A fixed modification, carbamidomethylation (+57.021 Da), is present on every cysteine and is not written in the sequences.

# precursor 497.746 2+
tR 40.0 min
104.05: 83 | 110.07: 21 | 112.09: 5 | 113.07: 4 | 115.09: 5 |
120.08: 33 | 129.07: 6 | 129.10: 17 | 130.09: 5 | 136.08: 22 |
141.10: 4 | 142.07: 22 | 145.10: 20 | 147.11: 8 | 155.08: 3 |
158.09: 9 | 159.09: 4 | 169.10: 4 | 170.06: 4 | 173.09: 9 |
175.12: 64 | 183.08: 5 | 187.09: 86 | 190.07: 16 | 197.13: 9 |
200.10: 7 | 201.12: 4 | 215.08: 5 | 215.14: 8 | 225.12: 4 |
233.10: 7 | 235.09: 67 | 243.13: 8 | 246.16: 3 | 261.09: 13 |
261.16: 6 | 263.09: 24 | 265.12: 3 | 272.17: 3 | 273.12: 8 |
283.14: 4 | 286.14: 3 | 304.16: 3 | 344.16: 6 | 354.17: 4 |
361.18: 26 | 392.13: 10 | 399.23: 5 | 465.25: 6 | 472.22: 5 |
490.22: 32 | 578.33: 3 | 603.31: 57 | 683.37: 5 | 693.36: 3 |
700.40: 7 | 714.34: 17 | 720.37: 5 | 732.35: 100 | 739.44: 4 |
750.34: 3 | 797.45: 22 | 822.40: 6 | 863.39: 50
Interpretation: TAEDLGFGGK
ID confidence: strong
Theoretical neutral mass: 993.4767 Da
Backbone bonds with an ion: 6 of 9
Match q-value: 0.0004
Source protein: Histone-like nucleoid-structuring protein HNS-like: transcriptional regulator (stpA, Q1LH27)
Protein positions: 43-52
Species: Cupriavidus metallidurans
Precursor neutral mass: 993.477 Da
Specificity: one end was not made by the enzyme
Residues whose order the peaks leave open: T1-A2, G6-F7
Fragment matches: 120.08 immonium F, 145.10 a2, 129.10 y1-18, 173.09 b2, 147.11 y1, 465.25 y5, 822.40 y8, 261.16 y3, 130.09 y1-17, 578.33 y6, 693.36 y7, 155.08 b2-18

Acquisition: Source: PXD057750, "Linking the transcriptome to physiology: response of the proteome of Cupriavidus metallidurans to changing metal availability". Species: Cupriavidus metallidurans CH34. Conditions of this sample: medium: Tris-buffered mineral salt medium with sodium gluconate. Proteolysis: trypsin. Data were collected with HCD fragmentation on Orbitrap Exploris 480.